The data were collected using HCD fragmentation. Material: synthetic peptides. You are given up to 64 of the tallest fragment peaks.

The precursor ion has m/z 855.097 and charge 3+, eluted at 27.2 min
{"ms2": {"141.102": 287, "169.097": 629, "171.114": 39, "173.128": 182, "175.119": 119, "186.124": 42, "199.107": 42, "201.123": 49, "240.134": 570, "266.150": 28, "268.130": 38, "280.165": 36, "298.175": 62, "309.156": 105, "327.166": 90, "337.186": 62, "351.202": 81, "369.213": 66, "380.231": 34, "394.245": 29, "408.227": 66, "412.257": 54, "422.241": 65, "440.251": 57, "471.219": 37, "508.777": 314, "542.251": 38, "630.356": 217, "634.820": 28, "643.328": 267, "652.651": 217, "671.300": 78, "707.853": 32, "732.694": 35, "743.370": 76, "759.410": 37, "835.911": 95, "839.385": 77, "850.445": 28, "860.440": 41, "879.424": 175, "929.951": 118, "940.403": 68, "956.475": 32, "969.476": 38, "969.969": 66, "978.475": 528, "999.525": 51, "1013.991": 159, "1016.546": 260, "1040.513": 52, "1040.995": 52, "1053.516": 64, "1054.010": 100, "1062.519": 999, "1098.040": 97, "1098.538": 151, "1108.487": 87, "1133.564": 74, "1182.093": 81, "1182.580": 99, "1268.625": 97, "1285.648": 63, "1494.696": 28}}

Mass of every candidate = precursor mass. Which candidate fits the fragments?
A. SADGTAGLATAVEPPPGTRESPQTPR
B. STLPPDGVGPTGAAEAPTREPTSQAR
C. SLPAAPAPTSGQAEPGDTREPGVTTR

Best fit: C
Ion matches (b and y): 1 for A, 1 for B and 21 for C.

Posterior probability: 0.99
Annotated peaks: y21^2+ 1062.519; int. PA 169.097; int. PAA 240.134; y19^2+ 978.475; y9^2+ 508.777; int. PA-CO 141.102; y12^2+ 643.328; y9 1016.546; y6 630.356; a2 173.128; y17^2+ 879.424; y20^2+ 1013.991; y22^2+ isotope 1098.538; y1 175.119; y18^2+ 929.951; y21-NH3^2+ 1054.010; y22^2+ 1098.040; y12-NH3 1268.625; y16^2+ 835.911; y24^2+ 1182.093; b4-H2O 351.202; y14^2+ 743.370; y23^2+ 1133.564; b4 369.213; y19-NH3^2+ 969.969; int. PAAPA 408.227; b5-H2O 422.241; y21-H2O^2+ 1053.516; y12 1285.648; b3 298.175; int. PAAP 337.186; b5 440.251; a5 412.257; y9-NH3 999.525; b2 201.123; int. PT 199.107; int. PT-CO 171.114; y19-H2O^2+ 969.476; int. PTSGQ 471.219; b3-H2O 280.165; y13^2+ 707.853; y12-NH3^2+ 634.820; int. PAP 266.150